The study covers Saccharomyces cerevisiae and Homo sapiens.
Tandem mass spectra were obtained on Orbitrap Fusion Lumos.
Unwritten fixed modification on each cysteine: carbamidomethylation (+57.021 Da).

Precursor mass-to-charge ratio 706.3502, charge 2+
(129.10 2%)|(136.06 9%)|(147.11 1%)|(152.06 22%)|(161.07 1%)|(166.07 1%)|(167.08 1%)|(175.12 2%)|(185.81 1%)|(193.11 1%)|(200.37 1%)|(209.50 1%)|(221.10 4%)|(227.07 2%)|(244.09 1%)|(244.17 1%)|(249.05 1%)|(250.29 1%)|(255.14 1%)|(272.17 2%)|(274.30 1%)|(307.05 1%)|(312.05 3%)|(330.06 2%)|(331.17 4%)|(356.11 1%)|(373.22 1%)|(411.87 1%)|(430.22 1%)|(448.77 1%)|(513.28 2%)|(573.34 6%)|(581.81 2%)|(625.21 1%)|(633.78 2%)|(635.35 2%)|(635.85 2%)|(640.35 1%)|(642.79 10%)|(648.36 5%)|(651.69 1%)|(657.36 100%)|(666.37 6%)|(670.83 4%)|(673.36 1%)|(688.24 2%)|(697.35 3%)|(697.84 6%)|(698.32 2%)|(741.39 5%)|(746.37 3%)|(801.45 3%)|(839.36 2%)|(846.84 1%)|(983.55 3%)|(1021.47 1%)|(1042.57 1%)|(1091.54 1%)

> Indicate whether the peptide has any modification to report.
Yes, the peptide has phosphorylation on S5.

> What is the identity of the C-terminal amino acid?
R (arginine).

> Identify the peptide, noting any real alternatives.
* SSRLS(ph)LDSITPR (highly likely)

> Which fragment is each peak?
175.12 y1
255.14 y2-NH3
272.17 y2
331.17 b3
373.22 y3
513.28 b5-H3PO4
573.34 y5
657.36 precursor-H3PO4 2+
697.35 precursor-H2O 2+
697.84 precursor-NH3 2+
741.39 b7-H3PO4
801.45 y7
839.36 b7
983.55 y9-H3PO4
1021.47 b9-H2O

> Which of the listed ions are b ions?
b3 and b7.